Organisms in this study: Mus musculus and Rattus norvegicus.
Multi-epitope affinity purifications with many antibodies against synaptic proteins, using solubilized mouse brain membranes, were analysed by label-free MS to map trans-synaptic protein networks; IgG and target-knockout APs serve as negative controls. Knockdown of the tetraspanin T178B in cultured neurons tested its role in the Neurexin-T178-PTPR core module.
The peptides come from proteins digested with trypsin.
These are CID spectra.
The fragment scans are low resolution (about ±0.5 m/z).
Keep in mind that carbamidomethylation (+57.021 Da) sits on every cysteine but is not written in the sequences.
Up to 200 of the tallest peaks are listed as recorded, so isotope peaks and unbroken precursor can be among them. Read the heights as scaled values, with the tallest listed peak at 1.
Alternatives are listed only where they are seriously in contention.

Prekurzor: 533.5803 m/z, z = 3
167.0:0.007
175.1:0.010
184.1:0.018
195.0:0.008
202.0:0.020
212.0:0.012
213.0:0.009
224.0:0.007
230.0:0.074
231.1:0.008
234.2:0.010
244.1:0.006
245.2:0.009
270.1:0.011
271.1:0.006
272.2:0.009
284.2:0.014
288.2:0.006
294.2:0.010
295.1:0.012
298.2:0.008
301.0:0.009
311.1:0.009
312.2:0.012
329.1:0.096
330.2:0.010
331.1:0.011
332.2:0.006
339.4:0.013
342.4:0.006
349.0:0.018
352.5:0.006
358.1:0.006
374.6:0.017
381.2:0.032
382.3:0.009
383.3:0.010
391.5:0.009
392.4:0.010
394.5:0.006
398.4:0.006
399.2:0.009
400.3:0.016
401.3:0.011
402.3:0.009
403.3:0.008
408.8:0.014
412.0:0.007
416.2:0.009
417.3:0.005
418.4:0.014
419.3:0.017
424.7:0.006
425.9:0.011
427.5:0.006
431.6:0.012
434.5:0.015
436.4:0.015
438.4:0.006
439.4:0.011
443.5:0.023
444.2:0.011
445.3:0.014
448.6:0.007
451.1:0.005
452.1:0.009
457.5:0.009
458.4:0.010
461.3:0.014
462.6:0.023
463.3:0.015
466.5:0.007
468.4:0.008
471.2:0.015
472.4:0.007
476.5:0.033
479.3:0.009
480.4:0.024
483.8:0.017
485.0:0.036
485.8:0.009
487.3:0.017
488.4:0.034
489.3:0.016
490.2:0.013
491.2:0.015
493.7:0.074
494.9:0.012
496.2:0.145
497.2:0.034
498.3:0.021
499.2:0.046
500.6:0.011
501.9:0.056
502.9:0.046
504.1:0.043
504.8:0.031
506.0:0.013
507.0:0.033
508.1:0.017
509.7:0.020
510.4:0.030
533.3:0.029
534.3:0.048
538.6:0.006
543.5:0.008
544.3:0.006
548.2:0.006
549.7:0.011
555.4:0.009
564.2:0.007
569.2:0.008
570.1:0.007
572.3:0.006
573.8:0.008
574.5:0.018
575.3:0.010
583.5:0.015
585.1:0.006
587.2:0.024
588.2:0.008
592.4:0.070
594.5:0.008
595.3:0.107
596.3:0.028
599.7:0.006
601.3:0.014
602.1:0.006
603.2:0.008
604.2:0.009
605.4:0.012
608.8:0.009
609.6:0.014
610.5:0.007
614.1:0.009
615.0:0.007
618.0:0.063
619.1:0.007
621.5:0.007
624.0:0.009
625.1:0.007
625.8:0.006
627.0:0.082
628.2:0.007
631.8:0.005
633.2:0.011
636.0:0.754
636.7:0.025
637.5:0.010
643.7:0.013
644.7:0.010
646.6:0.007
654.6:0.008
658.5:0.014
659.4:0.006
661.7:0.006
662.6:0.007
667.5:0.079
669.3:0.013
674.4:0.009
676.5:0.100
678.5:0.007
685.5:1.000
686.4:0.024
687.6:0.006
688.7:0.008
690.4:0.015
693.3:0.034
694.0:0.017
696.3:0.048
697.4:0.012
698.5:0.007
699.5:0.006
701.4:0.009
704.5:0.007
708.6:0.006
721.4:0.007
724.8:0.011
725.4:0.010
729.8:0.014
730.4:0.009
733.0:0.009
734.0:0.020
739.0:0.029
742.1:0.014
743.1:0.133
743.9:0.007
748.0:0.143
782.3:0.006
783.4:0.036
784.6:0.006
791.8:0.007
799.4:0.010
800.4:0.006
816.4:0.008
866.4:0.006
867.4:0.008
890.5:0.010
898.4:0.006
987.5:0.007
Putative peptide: NDVSREN[Deamidated]STVDFSK (confidence 0.95)
Formula: C65H103N19O28 | Monoisotopic mass: 1597.7220 Da | Explained intensity: 53% | Cleavages seen: 9 of 13 | Order taken from the database: R5-N7, F12-K14
Annotated peaks: 685.5 y12++; 636.0 y11++; 496.2 y4; 743.1 y13++; 595.3 y5; 676.5 y12-H2O++; 329.1 b3; 627.0 y11-H2O++; 493.7 b9-H2O++; 230.0 b2; 592.4 y10++; 696.3 y6; 783.4 y7; 497.2 y4 isotope; 381.2 y3; 596.3 y5 isotope; 697.4 y6 isotope; 382.3 y3 isotope